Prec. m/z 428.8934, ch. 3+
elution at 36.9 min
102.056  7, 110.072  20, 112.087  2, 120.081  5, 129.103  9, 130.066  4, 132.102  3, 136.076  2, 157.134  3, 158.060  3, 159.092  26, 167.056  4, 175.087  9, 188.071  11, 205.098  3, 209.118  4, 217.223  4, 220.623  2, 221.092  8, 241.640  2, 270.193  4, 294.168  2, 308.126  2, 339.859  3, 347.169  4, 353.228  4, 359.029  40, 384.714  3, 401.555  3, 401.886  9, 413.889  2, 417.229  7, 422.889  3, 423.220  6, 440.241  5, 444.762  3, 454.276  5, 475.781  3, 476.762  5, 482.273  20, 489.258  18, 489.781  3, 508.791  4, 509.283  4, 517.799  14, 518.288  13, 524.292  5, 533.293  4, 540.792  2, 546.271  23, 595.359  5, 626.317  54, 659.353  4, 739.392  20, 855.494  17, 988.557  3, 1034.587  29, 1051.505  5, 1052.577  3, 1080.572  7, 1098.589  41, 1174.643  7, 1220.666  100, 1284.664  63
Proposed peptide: RLM(+15.99)ELHRQW (0.99)
Mods: oxidation on M3; Chemical formula: C56H89N19O14S; Error: +2.1 ppm; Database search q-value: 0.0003; Protein: Spectrin alpha chain, non-erythrocytic 1 (SPTAN1, Q13813); Neutral mass: 1283.658 Da; Residues whose order the peaks leave open: R1-L2
What each peak is: y1 (205.098), y3 (489.258), y4 (626.317), b2 (270.193), b3 (417.229), b3++ (209.118), b4 (546.271), b5 (659.353), b7++ (476.762), b8 (1080.572), b8++ (540.792), b3-CH4SO (353.228), b4-CH4SO (482.273), b5-CH4SO (595.359), a8 (1052.577), prec-H2O+++ (422.889), prec-NH3+++ (423.220), prec (1284.664), imm(E) (102.056), imm(H) (110.072), imm(R-NH3) (112.087), imm(W) (159.092)

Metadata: Source species: Homo sapiens. Enzyme field: none; sample not digested. These spectra were measured on orbitrap.